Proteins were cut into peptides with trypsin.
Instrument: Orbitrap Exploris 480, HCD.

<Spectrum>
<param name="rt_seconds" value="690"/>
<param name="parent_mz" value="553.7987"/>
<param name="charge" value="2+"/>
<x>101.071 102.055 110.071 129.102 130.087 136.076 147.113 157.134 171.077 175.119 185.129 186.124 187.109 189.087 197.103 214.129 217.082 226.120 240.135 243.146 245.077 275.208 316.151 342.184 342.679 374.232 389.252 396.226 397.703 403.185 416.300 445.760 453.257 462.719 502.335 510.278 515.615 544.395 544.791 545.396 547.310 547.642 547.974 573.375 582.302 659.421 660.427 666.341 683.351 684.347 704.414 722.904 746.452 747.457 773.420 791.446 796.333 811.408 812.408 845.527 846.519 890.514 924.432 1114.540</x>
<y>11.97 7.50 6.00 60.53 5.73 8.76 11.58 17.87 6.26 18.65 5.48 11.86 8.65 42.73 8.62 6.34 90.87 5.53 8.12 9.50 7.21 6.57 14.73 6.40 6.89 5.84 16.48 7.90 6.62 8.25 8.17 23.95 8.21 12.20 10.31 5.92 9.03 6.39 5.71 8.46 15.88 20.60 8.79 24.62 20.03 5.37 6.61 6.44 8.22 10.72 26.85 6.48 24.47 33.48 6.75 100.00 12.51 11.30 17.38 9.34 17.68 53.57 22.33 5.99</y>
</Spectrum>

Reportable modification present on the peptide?
The answer is no.

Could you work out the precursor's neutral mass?
The neutral mass is 1105.583 Da, from (m/z − 1.00728) × 2.

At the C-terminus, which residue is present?
That is lysine (K).

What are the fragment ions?
mz,ion
791.446,y7
217.082,b2
129.102,y1-H2O
890.514,y8
189.087,a2
704.414,y6
573.375,y5
445.760,y8²⁺
157.134,internal AI-CO
389.252,y3
316.151,b3
147.113,y1
502.335,y4
243.146,internal NK
187.109,internal VS
403.185,b4
396.226,y7²⁺
102.055,immonium E
275.208,y2
510.278,y9²⁺
130.087,y1-NH3
544.791,prec-H2O²⁺
185.129,internal AI

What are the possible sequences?
SEVSMAINKK
Probability correct: 99%

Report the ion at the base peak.
Peak m/z 791.446 -> y7: the last 7 residues (SMAINKK), charge 1+.

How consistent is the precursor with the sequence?
From the calculated m/z, 553.7973, an error of +2.4 ppm follows.